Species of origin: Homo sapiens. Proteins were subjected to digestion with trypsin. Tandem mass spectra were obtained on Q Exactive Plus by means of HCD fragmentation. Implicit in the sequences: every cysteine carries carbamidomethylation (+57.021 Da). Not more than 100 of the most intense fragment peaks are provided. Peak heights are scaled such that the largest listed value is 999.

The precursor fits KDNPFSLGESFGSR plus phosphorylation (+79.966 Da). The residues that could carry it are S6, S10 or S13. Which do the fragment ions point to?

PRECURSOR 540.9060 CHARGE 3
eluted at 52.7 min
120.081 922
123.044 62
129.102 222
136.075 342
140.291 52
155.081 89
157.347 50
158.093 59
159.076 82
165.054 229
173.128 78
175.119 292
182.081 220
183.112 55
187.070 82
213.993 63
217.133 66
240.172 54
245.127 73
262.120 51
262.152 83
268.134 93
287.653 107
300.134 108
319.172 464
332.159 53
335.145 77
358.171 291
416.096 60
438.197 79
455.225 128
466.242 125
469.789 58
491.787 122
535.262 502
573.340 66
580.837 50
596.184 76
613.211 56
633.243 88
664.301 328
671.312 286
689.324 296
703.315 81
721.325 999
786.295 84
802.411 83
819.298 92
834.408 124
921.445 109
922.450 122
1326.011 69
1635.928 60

The fragment evidence, y2+ at 262.152, y3+ at 319.172 and y4+ at 466.242, agrees with S10 but not with S13. The ion evidence from y5+ at 633.243, b6+ at 689.324 and y7+ at 819.298 matches a modified S10 and not a modification on S6. The modified site is S10, giving KDNPFSLGES(ph)FGSR.

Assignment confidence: very high
Peak labels: 120.08 (immonium F) | 158.09 (y1-NH3+) | 159.08 (int(GE-CO)) | 175.12 (y1+) | 187.07 (int(GE)) | 245.13 (y2-NH3+) | 262.15 (y2+) | 268.13 (y5-H3PO4++) | 319.17 (y3+) | 332.16 (int(PFS)) | 358.17 (b3+) | 438.20 (b4-NH3+) | 455.23 (b4+) | 466.24 (y4+) | 535.26 (y5-H3PO4+) | 633.24 (y5+) | 664.30 (y6-H3PO4+) | 671.31 (b6-H2O+) | 689.32 (b6+) | 721.33 (y7-H3PO4+) | 802.41 (b7+) | 819.30 (y7+) | 834.41 (y8-H3PO4+) | 921.45 (y9-H3PO4+) | 922.45 (y9-H3PO4+ isotope)